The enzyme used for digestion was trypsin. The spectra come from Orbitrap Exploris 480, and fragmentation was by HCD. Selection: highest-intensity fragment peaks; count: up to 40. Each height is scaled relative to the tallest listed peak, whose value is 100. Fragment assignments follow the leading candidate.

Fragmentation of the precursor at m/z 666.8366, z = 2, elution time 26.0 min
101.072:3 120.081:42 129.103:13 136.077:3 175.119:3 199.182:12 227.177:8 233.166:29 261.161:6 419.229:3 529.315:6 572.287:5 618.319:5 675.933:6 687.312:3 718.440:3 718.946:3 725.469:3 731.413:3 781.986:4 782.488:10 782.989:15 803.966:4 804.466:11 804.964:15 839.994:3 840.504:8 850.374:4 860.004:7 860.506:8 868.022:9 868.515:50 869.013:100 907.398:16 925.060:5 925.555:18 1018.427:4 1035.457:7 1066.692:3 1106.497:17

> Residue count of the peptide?
11 residues long.

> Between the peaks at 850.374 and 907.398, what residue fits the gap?
Observed difference: 57.024. Matching residue: glycine (G). Residue mass: 57.021.

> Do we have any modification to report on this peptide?
No reportable modification.

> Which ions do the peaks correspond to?
120.08 [imm(F)] | 1106.50 [y(9)] | 907.40 [y(7)] | 199.18 [a(2)] | 227.18 [b(2)] | 1035.46 [y(8)] | 572.29 [y(4)] | 1018.43 [y(8)-NH3] | 850.37 [y(6)] | 175.12 [y(1)] | 136.08 [imm(Y)] | 101.07 [imm(Q)] | 687.31 [y(5)]

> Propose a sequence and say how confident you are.
LLAQGYDSFYR - secure

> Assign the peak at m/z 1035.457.
m/z 1035.457 is y(8): the last 8 residues (QGYDSFYR), charge 1+.